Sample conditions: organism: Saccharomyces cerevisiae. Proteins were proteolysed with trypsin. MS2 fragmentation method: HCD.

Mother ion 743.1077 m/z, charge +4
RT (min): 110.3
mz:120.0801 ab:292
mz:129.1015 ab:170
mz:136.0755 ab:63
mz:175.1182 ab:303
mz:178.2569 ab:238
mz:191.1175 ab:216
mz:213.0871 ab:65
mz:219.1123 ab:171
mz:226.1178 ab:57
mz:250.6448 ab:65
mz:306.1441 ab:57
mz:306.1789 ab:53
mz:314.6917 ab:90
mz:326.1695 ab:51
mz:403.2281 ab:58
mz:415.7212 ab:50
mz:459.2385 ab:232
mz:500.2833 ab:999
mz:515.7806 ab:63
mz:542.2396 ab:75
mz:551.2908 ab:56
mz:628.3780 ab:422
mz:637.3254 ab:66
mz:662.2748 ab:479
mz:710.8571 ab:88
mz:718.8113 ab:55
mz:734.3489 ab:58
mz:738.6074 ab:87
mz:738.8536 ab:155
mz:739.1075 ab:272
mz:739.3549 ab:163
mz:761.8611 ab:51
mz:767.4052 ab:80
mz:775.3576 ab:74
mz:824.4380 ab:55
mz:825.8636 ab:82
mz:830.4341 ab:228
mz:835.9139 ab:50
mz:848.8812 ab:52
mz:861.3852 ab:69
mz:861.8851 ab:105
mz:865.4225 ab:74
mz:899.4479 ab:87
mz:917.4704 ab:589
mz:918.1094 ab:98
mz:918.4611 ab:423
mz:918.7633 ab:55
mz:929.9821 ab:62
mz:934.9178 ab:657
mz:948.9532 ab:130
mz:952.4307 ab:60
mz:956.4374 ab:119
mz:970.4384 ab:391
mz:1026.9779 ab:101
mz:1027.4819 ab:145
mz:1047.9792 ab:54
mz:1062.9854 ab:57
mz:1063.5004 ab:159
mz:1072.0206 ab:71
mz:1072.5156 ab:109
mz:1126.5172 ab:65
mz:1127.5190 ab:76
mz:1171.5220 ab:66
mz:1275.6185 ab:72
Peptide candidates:
#1 FASAGYMVFVPDILFGDAISSDKPIDR with a calcium ion in place of two protons (+37.947 Da); the site is not settled (confidence 90%)
Annotated peaks:
mz:120.0801 ab:292 immonium F
mz:129.1015 ab:170 ?
mz:136.0755 ab:63 immonium Y
mz:175.1182 ab:303 y(1)
mz:178.2569 ab:238 ?
mz:191.1175 ab:216 a(2)
mz:213.0871 ab:65 ?
mz:219.1123 ab:171 b(2)
mz:226.1178 ab:57 ?
mz:250.6448 ab:65 y(4)++
mz:306.1441 ab:57 b(3)
mz:306.1789 ab:53 y(5)-NH3++
mz:314.6917 ab:90 y(5)++
mz:326.1695 ab:51 internal-PID
mz:403.2281 ab:58 y(3)
mz:415.7212 ab:50 y(7)++
mz:459.2385 ab:232 y(8)++
mz:500.2833 ab:999 y(4)
mz:515.7806 ab:63 y(9)++
mz:542.2396 ab:75 ?
mz:551.2908 ab:56 y(10)++
mz:628.3780 ab:422 y(5)
mz:637.3254 ab:66 y(12)++
mz:662.2748 ab:479 ?
mz:710.8571 ab:88 y(13)++
mz:718.8113 ab:55 ?
mz:734.3489 ab:58 ?
mz:738.6074 ab:87 precursor-H2O++++
mz:738.8536 ab:155 precursor-NH3++++
mz:739.1075 ab:272 precursor-NH3++++ isotope
mz:739.3549 ab:163 precursor-NH3++++ 2nd isotope
mz:761.8611 ab:51 ?
mz:767.4052 ab:80 y(14)++
mz:775.3576 ab:74 ?
mz:824.4380 ab:55 ?
mz:825.8636 ab:82 ?
mz:830.4341 ab:228 y(7)
mz:835.9139 ab:50 ?
mz:848.8812 ab:52 ?
mz:861.3852 ab:69 ?
mz:861.8851 ab:105 ?
mz:865.4225 ab:74 ?
mz:899.4479 ab:87 y(8)-H2O
mz:917.4704 ab:589 y(8)
mz:918.1094 ab:98 ?
mz:918.4611 ab:423 ?
mz:918.7633 ab:55 ?
mz:929.9821 ab:62 ?
mz:934.9178 ab:657 ?
mz:948.9532 ab:130 y(17)++
mz:952.4307 ab:60 ?
mz:956.4374 ab:119 b(9)-H2O
mz:970.4384 ab:391 ?
mz:1026.9779 ab:101 ?
mz:1027.4819 ab:145 ?
mz:1047.9792 ab:54 ?
mz:1062.9854 ab:57 ?
mz:1063.5004 ab:159 y(19)-NH3++
mz:1072.0206 ab:71 y(19)++
mz:1072.5156 ab:109 y(19)++ isotope
mz:1126.5172 ab:65 ?
mz:1127.5190 ab:76 ?
mz:1171.5220 ab:66 ?
mz:1275.6185 ab:72 ?